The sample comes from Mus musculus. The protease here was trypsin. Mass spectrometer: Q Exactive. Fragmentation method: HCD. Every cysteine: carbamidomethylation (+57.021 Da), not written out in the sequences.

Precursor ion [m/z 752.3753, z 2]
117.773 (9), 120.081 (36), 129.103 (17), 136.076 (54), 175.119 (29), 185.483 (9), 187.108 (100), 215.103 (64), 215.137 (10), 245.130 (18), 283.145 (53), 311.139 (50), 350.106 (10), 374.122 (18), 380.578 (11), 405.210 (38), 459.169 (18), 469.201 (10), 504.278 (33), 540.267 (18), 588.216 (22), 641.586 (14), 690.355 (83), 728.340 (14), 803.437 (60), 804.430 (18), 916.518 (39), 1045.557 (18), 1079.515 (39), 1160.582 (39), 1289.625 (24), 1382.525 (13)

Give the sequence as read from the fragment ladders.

The 2+ precursor ion, m/z 752.3753, has neutral mass 1502.736 Da.

Take water plus a proton (19.018) as the start and read the y series from the C-terminus:
y1 175.119: +156.101 = R
y3 405.210: +230.091 = perhaps E + T, or M + V (order unknown)
y4 504.278: +99.068 = V
y5 690.355: +186.077 = W
y6 803.437: +113.082 = L/I
y7 916.518: +113.081 = L/I
y8 1045.557: +129.039 = E
y9 1160.582: +115.025 = D
y10 1289.625: +129.043 = E
From: last y ion; to: whole peptide (MH+); difference: 214.12 = perhaps L/I + T (order unknown)

b series read N-terminus first; origin at a proton (1.007):
b2 215.103: +214.096 = perhaps D + V (order unknown)
b4 459.169: +244.066 = perhaps D + E (order unknown)
b5 588.216: +129.047 = E

That gives [214.096]EDELLWV[230.091]R; these steps do not settle the rest. L stands for leucine or isoleucine, which have the same mass.

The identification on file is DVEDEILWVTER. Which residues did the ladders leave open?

The gap of 214.096 is DV, calculated 214.095.
The gap of 230.091 is TE, calculated 230.090.
Calculated mass 1502.725 Da; observed 1502.736 Da.

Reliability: 99%
Annotated peaks:
y1 +R	175.119
y3 +TE	405.210
y4 +V	504.278
y5 +W	690.355
y6 +L	803.437
y7 +I	916.518
y8 +E	1045.557
y9 +D	1160.582
y10 +E	1289.625
b2 +DV	215.103
b4 +ED	459.169
b5 +E	588.216
a2	187.108